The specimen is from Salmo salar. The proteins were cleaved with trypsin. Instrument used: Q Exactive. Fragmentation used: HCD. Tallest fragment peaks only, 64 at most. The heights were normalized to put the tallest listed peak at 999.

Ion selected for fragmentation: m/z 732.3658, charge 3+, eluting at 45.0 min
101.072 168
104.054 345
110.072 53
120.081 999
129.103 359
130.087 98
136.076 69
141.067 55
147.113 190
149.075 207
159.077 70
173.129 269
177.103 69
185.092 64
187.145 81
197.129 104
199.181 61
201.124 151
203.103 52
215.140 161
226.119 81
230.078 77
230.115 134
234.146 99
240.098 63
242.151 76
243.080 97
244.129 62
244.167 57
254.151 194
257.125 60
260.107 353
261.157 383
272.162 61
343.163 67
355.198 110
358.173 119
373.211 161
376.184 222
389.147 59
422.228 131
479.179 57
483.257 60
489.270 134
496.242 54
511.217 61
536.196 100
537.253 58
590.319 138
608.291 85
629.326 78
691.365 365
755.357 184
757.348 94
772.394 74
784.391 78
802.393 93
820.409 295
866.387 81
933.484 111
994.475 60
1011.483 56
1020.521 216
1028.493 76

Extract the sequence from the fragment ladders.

The precursor ion at m/z 732.3658 carries charge 3+, so its neutral mass is 2194.076 Da.

The y-ion series, read from the C-terminus, with a start of 19.018 (water plus a proton):
y1 147.113: +128.095 = K
y2 261.157: +114.044 = N
y3 376.184: +115.027 = D
y4 489.270: +113.086 = L/I
y5 590.319: +101.049 = T
y6 691.365: +101.046 = T
y7 820.409: +129.044 = E
y8 933.484: +113.075 = L/I
y9 1020.521: +87.037 = S
Delta mass, final y ion to intact peptide (MH+): 1174.56 = unidentified residues

The b-ion series, read from the N-terminus, with a start of 1.007 (one proton):
b2 159.077: +158.070 = a gap that may be A + S, or G + T (this step gives no order)
b3 272.162: +113.085 = L/I
b4 373.211: +101.049 = T
b6 629.326: +256.115 = a mass that would fit Q + Q

Across the two ladders, b 629.326 to the complement of y 1020.521: 546.24 = unidentified residues

Together the steps give [158.070 Da]LT[256.115 Da][546.24 Da]SLETTLDNK, with each open stretch written as its mass. Each L may be isoleucine.

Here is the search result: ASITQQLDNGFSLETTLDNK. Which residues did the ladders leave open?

158.070 Da is AS, whose residues add up to 158.069.
256.115 Da is QQ, whose residues add up to 256.117.
546.24 Da is LDNGF, whose residues add up to 546.244.
Whole peptide: calculated 2194.075 Da, measured 2194.076.

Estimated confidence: very high
Matched peaks: 101.072: Imm-Q, 120.081: Imm-F, 129.103: y1-H2O, 130.087: y1-NH3, 141.067: b2-H2O, 147.113: y1, 159.077: b2, 173.129: SI-CO internal, 185.092: TT-H2O internal, 187.145: IT-CO internal, 197.129: IT-H2O internal, 201.124: SI internal, 203.103: TT internal, 215.140: IT internal, 230.078: DN internal, 230.115: TQ internal, 242.151: QL internal, 244.129: y2-NH3, 244.167: a3, 254.151: b3-H2O, 257.125: QQ internal, 261.157: y2, 272.162: b3, 343.163: LDN internal, 355.198: b4-H2O, 358.173: y3-H2O, 373.211: b4, 376.184: y3, 483.257: b5-H2O, 489.270: y4, 590.319: y5, 629.326: b6, 691.365: y6, 802.393: y7-H2O, 820.409: y7, 933.484: y8, 1011.483: b10-NH3, 1020.521: y9